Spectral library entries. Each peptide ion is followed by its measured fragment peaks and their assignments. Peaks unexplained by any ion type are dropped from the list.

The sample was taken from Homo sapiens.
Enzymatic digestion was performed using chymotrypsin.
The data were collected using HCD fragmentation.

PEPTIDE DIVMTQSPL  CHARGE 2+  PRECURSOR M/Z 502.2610
(101.071,3) "immonium Q"
(104.053,2) "immonium M"
(132.102,2) "y1"
(157.097,4) "internal-SP-CO"
(185.092,7) "internal-SP"
(198.087,3) "internal-QS-H2O"
(201.123,99) "a2"
(215.085,2) "internal-MT-H2O"
(216.098,6) "internal-QS"
(229.118,47) "b2"
(229.155,100) "y2"
(230.114,9) "internal-TQ"
(233.095,5) "internal-MT"
(298.176,3) "y3-H2O"
(299.135,4) "internal-TQS-H2O"
(314.153,5) "internal-VMT-H2O"
(316.186,18) "y3"
(317.145,12) "internal-TQS"
(328.186,27) "b3"
(332.164,3) "internal-VMT"
(343.143,6) "internal-MTQ-H2O"
(361.154,5) "internal-MTQ"
(426.235,3) "y4-H2O"
(444.244,1) "y4"
(448.186,8) "internal-MTQS"
(459.227,5) "b4"
(460.224,2) "internal-VMTQ"
(527.282,2) "y5-H2O"
(542.263,2) "b5-H2O"
(560.274,3) "b5"
(658.322,2) "y6-H2O"
(670.323,2) "b6-H2O"
(757.352,2) "b7-H2O"
(775.363,2) "b7"
Posterior probability: 99%